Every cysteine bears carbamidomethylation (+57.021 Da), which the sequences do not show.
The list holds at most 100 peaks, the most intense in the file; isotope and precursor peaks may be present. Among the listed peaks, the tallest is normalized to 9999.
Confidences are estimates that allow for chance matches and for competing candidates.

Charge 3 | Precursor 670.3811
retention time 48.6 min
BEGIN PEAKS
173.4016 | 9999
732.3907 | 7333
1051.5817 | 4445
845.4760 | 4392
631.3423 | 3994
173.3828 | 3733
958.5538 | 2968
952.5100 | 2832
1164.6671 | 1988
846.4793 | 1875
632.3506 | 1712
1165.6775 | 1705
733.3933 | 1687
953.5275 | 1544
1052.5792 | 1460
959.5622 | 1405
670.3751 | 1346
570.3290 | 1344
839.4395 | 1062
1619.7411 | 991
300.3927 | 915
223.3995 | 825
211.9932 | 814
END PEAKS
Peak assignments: 570.3290 (b6), 631.3423 (y7), 632.3506 (y7 13C), 732.3907 (y8), 733.3933 (y8 13C), 845.4760 (y9), 846.4793 (y9 13C), 952.5100 (b10), 958.5538 (y10), 959.5622 (y10 13C), 1051.5817 (b11), 1052.5792 (b11 13C), 1164.6671 (b12), 1165.6775 (b12 13C)
Top hit: LGSALQPGDLVLLTGELGAGK - 90%
Chemical formula: C89H153N23O29
Calculated mass: 2008.1205 Da
Explained intensity: 65%
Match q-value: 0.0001
Protein match: tRNA threonylcarbamoyladenosine biosynthesis protein TsaE (tsaE, A0A0D8FX79)
Protein positions: 18-38
Taxon: Ferrimicrobium acidiphilum
Precursor neutral mass: 2008.121 Da
Residues the ladder does not order: L1-Q6, P7-L10, G15-K21

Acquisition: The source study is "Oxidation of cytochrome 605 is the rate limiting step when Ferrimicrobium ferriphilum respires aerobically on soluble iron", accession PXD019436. Sample species: Ferrimicrobium acidiphilum DSM 19497. Sample conditions: run type: fraction series; strain: DSM 19497; material: cells; fraction: basic reverse phase fraction 02. Proteolysis was carried out with trypsin. Instrument: Orbitrap Fusion; fragmentation: HCD.